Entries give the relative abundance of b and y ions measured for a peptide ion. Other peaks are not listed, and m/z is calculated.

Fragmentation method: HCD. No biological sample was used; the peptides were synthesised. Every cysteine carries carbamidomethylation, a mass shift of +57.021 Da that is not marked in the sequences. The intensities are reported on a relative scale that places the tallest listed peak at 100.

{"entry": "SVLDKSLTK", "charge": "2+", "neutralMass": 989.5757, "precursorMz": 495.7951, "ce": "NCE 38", "mass": [147.113, 187.108, 248.160, 346.203, 361.245, 402.745, 448.277, 452.279, 576.372, 691.398, 804.483], "ab": [43, 71, 29, 7, 18, 18, 57, 7, 54, 79, 100], "assignment": ["y(1)", "b(2)", "y(2)", "y(6)^2", "y(3)", "y(7)^2", "y(4)", "y(8)^2", "y(5)", "y(6)", "y(7)"]}

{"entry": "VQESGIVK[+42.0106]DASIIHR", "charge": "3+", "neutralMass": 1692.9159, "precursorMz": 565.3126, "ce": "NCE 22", "mass": [175.119, 228.134, 312.178, 348.711, 357.177, 425.262, 442.248, 491.277, 538.346, 540.812, 614.314, 625.378, 625.864, 669.380, 696.415, 713.383, 733.902, 797.931, 811.442, 981.548, 1080.616], "ab": [1, 23, 2, 1, 4, 3, 1, 3, 1, 5, 2, 3, 7, 22, 2, 1, 100, 10, 4, 2, 1], "assignment": ["y(1)", "b(2)", "y(2)", "y(6)^2", "b(3)", "y(3)", "b(8)^2", "y(8)^2", "y(4)", "y(9)^2", "b(6)", "y(5)", "y(11)^2", "y(12)^2", "y(6)", "b(7)", "y(13)^2", "y(14)^2", "y(7)", "y(8)", "y(9)"]}

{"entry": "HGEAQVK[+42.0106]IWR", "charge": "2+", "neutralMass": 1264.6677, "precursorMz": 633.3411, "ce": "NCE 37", "mass": [175.119, 195.088, 324.130, 361.198, 395.167, 436.261, 474.282, 523.226, 622.294, 644.388, 743.456, 792.400, 871.515, 942.552, 1071.595, 1128.616], "ab": [33, 53, 22, 14, 3, 5, 5, 14, 6, 21, 15, 6, 17, 40, 35, 100], "assignment": ["y(1)", "b(2)", "b(3)", "y(2)", "b(4)", "y(6)^2", "y(3)", "b(5)", "b(6)", "y(4)", "y(5)", "b(7)", "y(6)", "y(7)", "y(8)", "y(9)"]}

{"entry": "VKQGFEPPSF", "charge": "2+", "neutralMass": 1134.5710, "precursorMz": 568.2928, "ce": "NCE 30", "mass": [166.086, 228.171, 253.118, 350.171, 356.229, 393.711, 442.237, 447.224, 485.753, 560.319, 689.362, 786.414, 970.499, 1036.510], "ab": [100, 17, 27, 24, 5, 15, 3, 97, 4, 4, 19, 12, 12, 7], "assignment": ["y(1)", "b(2)", "y(2)", "y(3)", "b(3)", "b(7)^2", "b(8)^2", "y(4)", "b(9)^2", "b(5)", "b(6)", "b(7)", "b(9)", "y(9)"]}

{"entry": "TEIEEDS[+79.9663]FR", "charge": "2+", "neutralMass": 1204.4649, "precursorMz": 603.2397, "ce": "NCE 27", "mass": [175.119, 231.098, 322.187, 344.182, 473.224, 488.195, 489.186, 604.213, 733.255, 862.298, 975.382, 1104.425], "ab": [7, 100, 10, 14, 4, 15, 4, 7, 17, 35, 66, 2], "assignment": ["y(1)", "b(2)", "y(2)", "b(3)", "b(4)", "y(7)^2", "y(3)", "y(4)", "y(5)", "y(6)", "y(7)", "y(8)"]}

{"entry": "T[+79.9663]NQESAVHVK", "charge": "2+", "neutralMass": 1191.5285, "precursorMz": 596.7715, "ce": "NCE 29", "mass": [147.113, 246.181, 383.240, 449.243, 482.309, 506.265, 553.346, 640.378, 769.420, 897.479, 1011.522], "ab": [33, 27, 28, 8, 18, 11, 19, 60, 100, 33, 35], "assignment": ["y(1)", "y(2)", "y(3)", "y(8)^2", "y(4)", "y(9)^2", "y(5)", "y(6)", "y(7)", "y(8)", "y(9)"]}

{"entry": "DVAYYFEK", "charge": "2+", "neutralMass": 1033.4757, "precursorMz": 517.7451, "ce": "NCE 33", "mass": [147.113, 215.103, 276.155, 286.140, 423.224, 586.287, 749.350, 820.388], "ab": [22, 86, 27, 20, 50, 42, 32, 100], "assignment": ["y(1)", "b(2)", "y(2)", "b(3)", "y(3)", "y(4)", "y(5)", "y(6)"]}

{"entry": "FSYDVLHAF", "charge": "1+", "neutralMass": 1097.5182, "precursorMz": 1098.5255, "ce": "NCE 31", "mass": [235.108, 374.182, 487.266, 513.198, 586.335, 612.266, 725.350, 862.409, 933.446], "ab": [10, 100, 29, 45, 10, 22, 14, 59, 45], "assignment": ["b(2)", "y(3)", "y(4)", "b(4)", "y(5)", "b(5)", "b(6)", "b(7)", "b(8)"]}

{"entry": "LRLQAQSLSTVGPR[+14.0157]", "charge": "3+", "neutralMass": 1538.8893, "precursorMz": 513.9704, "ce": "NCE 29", "mass": [189.135, 256.171, 270.192, 272.166, 286.187, 291.690, 315.682, 343.209, 355.719, 383.277, 399.235, 442.277, 455.777, 499.293, 511.335, 543.325, 582.372, 630.357, 710.431, 743.441, 797.463, 830.473, 910.547, 997.579, 1098.627], "ab": [4, 3, 3, 4, 7, 8, 3, 56, 10, 1, 18, 37, 3, 6, 17, 40, 21, 100, 23, 13, 40, 22, 15, 4, 2], "assignment": ["y(1)", "b(4)^2", "b(2)", "y(5)^2", "y(2)", "b(5)^2", "y(6)^2", "y(3)", "b(6)^2", "b(3)", "b(7)^2", "y(4)", "b(8)^2", "b(9)^2", "b(4)", "y(5)", "b(5)", "y(6)", "b(6)", "y(7)", "b(7)", "y(8)", "b(8)", "b(9)", "b(10)"]}

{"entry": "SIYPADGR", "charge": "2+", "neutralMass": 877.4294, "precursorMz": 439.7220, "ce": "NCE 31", "mass": [175.119, 201.123, 232.140, 258.132, 339.664, 347.167, 418.204, 515.257, 678.321], "ab": [3, 27, 47, 52, 8, 7, 18, 100, 53], "assignment": ["y(1)", "b(2)", "y(2)", "y(5)^2", "y(6)^2", "y(3)", "y(4)", "y(5)", "y(6)"]}

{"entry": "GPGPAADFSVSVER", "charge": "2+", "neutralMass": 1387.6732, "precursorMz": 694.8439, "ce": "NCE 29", "mass": [155.081, 175.119, 212.103, 304.162, 309.156, 380.193, 403.230, 451.230, 490.262, 566.257, 589.296, 617.807, 666.333, 676.362, 713.325, 823.431, 899.426, 938.458, 1009.495, 1080.532, 1177.585, 1234.606], "ab": [32, 13, 15, 6, 8, 27, 5, 26, 22, 9, 100, 25, 42, 31, 3, 38, 2, 59, 50, 20, 13, 43], "assignment": ["b(2)", "y(1)", "b(3)", "y(2)", "b(4)", "b(5)", "y(3)", "b(6)", "y(4)", "b(7)", "y(11)^2", "y(12)^2", "y(13)^2", "y(6)", "b(8)", "y(7)", "b(10)", "y(8)", "y(9)", "y(10)", "y(11)", "y(12)"]}

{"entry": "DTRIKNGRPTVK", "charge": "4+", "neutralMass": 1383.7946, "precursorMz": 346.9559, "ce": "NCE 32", "mass": [147.113, 187.095, 217.082, 222.644, 246.181, 314.514, 329.206, 364.706, 373.183, 380.548, 386.227, 390.247, 423.930, 444.282, 450.275, 471.267, 486.267, 570.318, 614.362, 657.404, 771.447, 785.426], "ab": [77, 4, 7, 4, 14, 3, 24, 5, 100, 5, 43, 7, 15, 16, 13, 8, 13, 9, 10, 20, 18, 3], "assignment": ["y(1)", "b(3)^2", "b(2)", "y(4)^2", "y(2)", "b(8)^3", "y(6)^2", "b(6)^2", "b(3)", "b(10)^3", "y(7)^2", "y(10)^3", "y(11)^3", "y(4)", "y(8)^2", "b(8)^2", "b(4)", "b(10)^2", "b(5)", "y(6)", "y(7)", "b(7)"]}

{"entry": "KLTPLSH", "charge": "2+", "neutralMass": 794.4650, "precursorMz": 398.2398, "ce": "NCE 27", "mass": [156.077, 242.186, 243.109, 277.650, 343.234, 356.193, 453.246, 553.371, 554.293, 640.403, 667.377], "ab": [61, 19, 42, 2, 13, 8, 85, 5, 100, 15, 42], "assignment": ["y(1)", "b(2)", "y(2)", "y(5)^2", "b(3)", "y(3)", "y(4)", "b(5)", "y(5)", "b(6)", "y(6)"]}